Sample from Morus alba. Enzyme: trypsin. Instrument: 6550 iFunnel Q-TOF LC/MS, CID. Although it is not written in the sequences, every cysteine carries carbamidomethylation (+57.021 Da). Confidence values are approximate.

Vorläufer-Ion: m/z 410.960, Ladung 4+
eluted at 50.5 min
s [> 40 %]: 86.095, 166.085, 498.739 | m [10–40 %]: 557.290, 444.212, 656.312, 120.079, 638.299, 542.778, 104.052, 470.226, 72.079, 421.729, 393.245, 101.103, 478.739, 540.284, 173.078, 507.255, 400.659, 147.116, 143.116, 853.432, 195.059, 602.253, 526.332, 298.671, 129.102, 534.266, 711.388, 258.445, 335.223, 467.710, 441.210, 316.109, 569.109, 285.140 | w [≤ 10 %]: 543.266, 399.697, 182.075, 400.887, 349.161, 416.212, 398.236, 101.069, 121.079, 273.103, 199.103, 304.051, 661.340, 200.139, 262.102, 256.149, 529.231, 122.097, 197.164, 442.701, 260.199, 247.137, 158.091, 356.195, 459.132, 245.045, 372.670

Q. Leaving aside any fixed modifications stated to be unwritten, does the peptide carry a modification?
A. The answer is no.

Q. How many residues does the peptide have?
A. 14 residues.

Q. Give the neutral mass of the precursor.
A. 1639.811 Da, which is the difference m/z − 1.00728 multiplied by 4.

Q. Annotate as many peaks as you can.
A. 260.20 y2 +LK | 711.39 y5 +WQH | 356.20 y5^2 | 421.73 y6^2 +M | 478.74 y7^2 +N | 507.26 y8^2 +G | 542.78 y9^2 +A | 200.14 b2 +KA | 444.21 b4 +ED | 557.29 b5 +L | 129.10 y1-H2O | 470.23 y7-NH3^2 | 498.74 y8-NH3^2 | 534.27 y9-NH3^2 | 416.21 a4 | 86.10 immonium L/I | 104.05 immonium M

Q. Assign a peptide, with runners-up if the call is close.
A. KAEDLAGNMWQHLK
Match probability: 0.99

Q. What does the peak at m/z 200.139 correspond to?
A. It is b2 at m/z 200.139: the first 2 residues (KA), charge 1+.